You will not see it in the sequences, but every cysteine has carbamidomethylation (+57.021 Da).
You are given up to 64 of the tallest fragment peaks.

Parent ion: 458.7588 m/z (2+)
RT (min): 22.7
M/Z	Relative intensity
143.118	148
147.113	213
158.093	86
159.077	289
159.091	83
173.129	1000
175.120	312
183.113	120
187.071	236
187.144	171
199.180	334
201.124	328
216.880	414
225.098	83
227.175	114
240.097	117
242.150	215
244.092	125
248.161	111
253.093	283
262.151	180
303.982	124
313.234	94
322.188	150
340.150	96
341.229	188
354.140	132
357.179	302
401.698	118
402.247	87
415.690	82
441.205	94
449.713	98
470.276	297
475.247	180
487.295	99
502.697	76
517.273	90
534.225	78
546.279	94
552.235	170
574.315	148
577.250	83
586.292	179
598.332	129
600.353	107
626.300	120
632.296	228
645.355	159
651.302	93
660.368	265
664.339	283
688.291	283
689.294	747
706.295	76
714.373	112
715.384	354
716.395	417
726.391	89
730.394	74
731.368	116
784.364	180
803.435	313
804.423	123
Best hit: LSAAVEQAK, probability 99%
Formula: C39H69N11O14; Calculated mass: 915.5025 Da; Error: +0.5 ppm; Backbone bonds with an ion: 6 of 8; Source protein: Actin-related protein 5 (ACTR5, A0AAA9SR01); Protein positions: 372-380; Taxon: Bos taurus; Stretches of unproven order: E6-A8
Ions assigned: 147.113: y1+, 475.247: y4+, 574.315: y5+, 645.355: y6+, 716.395: y7+, 803.435: y8+, 201.124: b2+, 183.113: b2-H2O+, 173.129: a2+, 242.150: int AAV, 357.179: int VEQ
Probably mixed in: RALEQQVEEM(+15.99)K (3+), giving 341.229: b3+, 470.276: b4+, 552.235: y4+, 598.332: b5+, 651.302: y5+, 726.391: b6+

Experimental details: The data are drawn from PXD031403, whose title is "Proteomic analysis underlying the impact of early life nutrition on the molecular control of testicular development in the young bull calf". Biological source: Bos taurus. Recorded for this sample: material: testes parenchyma. Digestion enzyme: trypsin. Tandem mass spectra were obtained on Q Exactive by means of HCD fragmentation.